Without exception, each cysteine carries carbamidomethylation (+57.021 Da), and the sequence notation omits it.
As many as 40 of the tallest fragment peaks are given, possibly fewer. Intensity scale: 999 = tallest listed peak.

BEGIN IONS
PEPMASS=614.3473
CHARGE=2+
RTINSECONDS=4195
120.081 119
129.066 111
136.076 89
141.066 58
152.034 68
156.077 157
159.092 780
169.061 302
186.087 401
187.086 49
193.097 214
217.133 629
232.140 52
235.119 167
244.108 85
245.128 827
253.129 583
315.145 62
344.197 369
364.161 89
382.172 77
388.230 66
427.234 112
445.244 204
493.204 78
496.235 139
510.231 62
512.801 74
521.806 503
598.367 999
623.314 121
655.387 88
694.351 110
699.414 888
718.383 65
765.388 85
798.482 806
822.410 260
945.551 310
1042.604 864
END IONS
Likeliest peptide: GQPFVTPIGVGR 99%
Modified residues: none
Monoisotopic mass: 1226.6772 Da
Precursor error: +2.4 ppm
Explained intensity: 67%
Bond coverage: 7 of 11
Protein match: peptidylprolyl isomerase (A0A0F7SY40)
Residues whose order the peaks leave open: G1-Q2, P7-I8, G9-V10, G11-R12
Fragment ions: 120.081 -> imm. F | 169.061 -> b2-NH3 | 186.087 -> b2 | 217.133 -> internal PF-CO | 232.140 -> y2 | 245.128 -> internal PF | 344.197 -> internal PFV | 388.230 -> y4 | 445.244 -> internal PFVT | 512.801 -> y10-H2O(2+) | 521.806 -> y10(2+) | 598.367 -> y6 | 699.414 -> y7 | 798.482 -> y8 | 945.551 -> y9 | 1042.604 -> y10

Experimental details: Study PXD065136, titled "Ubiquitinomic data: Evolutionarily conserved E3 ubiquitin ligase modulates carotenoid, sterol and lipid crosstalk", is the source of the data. Sample organism: Phaffia rhodozyma. Sample details: strain: CBS 6938; genotype: wild type; material: cells; time: 12 h culture; extract: K-ε-GG ubiquitin remnant peptide enrichment. The sample was digested using trypsin. Run on Q Exactive HF-X, fragmented with HCD.